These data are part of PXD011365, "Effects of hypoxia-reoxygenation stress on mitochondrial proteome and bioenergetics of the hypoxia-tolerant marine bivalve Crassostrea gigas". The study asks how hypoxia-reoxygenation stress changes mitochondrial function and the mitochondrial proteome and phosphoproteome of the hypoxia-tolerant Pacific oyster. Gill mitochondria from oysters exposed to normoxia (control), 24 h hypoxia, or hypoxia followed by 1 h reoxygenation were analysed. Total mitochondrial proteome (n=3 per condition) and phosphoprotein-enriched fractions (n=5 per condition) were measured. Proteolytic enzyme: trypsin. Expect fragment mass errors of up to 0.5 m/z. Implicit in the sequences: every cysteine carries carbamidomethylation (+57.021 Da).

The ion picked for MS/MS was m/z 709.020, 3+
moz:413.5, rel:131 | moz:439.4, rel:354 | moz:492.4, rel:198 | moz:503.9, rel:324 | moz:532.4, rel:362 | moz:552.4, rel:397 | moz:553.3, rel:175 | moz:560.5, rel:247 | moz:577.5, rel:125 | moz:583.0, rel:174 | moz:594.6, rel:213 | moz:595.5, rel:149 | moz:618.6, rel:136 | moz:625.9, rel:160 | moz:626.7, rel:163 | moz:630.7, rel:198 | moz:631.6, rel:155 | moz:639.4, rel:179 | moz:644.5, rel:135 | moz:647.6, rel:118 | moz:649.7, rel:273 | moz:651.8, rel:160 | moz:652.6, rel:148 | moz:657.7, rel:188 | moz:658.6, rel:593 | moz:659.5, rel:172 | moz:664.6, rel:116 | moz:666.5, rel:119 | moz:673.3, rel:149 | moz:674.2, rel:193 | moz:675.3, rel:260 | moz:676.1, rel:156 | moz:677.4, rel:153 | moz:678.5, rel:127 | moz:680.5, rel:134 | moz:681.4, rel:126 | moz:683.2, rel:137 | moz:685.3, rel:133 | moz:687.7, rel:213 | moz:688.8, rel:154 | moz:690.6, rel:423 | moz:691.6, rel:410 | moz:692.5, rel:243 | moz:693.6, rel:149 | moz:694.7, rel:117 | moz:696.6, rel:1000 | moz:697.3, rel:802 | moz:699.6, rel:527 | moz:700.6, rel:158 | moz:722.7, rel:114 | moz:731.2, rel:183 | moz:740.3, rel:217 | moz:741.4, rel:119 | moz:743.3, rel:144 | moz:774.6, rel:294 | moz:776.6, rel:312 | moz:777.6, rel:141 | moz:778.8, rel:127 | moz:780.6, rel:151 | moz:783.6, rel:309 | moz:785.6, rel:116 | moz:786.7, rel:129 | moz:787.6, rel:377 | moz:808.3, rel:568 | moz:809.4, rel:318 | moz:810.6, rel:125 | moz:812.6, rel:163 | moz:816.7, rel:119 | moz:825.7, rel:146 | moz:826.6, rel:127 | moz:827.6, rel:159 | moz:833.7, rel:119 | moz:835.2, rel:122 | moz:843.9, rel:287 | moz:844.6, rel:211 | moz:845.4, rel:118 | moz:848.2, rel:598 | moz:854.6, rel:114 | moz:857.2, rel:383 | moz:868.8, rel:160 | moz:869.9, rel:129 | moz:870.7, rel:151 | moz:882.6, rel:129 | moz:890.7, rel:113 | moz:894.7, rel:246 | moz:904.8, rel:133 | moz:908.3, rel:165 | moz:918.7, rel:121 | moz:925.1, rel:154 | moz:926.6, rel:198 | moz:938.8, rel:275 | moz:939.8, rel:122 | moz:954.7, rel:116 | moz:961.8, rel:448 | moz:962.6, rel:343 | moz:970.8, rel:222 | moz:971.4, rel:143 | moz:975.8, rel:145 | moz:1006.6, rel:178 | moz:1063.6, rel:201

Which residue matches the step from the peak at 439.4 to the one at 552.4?
A difference of 113.0 is observed; it matches leucine or isoleucine (L/I), residue mass 113.1.

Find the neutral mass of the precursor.
Using (m/z − 1.00728) × 3, the mass is 2124.038 Da.

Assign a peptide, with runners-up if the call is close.
#1 AIDIFSENATGPEDLLTYR | near certain, 99%

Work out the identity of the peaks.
{"b4": 413.5, "y3": 439.4, "y8++": 503.9, "y4": 552.4, "y4 isotope": 553.3, "b5 or b11++": 560.5, "y10++": 583.0, "y11++": 618.6, "b6 or y5-H2O": 647.6, "b14++ or y13-H2O++": 731.2, "b7": 776.6, "b7 isotope": 777.6, "y6": 780.6, "y14++": 783.6, "b15++": 787.6, "y15++": 857.2, "b8": 890.7, "b17++": 894.7, "y8": 1006.6, "y9": 1063.6}

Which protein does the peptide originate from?
Uncharacterized protein (CGI_10003224, K1QJH7), residues 481 to 499 (shared; other genes: 9).